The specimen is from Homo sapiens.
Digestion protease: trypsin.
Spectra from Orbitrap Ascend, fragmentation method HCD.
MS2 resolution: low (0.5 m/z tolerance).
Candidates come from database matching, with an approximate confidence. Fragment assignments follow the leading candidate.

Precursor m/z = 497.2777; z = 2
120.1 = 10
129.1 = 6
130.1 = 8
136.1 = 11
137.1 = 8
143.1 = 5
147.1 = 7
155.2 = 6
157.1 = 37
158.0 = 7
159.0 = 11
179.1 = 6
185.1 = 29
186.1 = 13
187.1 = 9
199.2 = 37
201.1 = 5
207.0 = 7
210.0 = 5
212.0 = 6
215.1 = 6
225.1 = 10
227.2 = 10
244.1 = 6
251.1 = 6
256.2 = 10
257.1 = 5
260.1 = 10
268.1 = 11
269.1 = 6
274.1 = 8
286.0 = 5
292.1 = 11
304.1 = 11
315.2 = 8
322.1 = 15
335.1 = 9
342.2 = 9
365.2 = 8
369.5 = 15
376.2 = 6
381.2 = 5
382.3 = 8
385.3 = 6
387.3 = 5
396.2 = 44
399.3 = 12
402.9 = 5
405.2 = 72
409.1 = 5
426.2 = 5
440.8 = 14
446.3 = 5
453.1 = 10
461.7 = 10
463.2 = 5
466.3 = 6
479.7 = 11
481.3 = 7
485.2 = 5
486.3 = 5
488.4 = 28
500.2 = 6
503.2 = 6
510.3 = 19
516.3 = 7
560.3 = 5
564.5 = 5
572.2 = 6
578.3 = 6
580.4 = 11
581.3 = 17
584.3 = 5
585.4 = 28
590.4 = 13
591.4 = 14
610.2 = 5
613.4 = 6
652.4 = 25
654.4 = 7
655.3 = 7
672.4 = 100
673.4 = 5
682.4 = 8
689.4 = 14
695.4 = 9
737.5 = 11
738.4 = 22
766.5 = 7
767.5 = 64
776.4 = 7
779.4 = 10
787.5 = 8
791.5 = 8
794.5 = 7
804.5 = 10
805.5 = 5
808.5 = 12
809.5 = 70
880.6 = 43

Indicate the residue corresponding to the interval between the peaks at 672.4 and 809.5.
Observed 137.1, residue mass 137.1, matched to histidine (H).

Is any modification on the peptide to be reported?
Yes, as follows: a heavy SILAC label on R8.

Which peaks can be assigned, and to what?
399.3 is y3 | 585.4 is y4 | 672.4 is y5 | 809.5 is y6 | 322.1 is b3 | 382.3 is y3-NH3 | 654.4 is y5-H2O | 655.3 is y5-NH3 | 304.1 is b3-H2O | 157.1 is a2 | 185.1 is y1 or b2 | 405.2 is y6(2+) or b7(2+) | 791.5 is b7-H2O or y6-H2O | 488.4 is precursor-H2O(2+) | 159.0 is W immonium | 673.4 is y5+i

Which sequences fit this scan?
AIHSWLTR[Label:13C(6)15N(4)], probability 0.99

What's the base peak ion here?
For m/z 672.4, the assignment is y5: the last 5 residues (SWLTR), charge 1+.

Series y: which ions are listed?
y3, y4, y5 and y6.

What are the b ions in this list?
b3.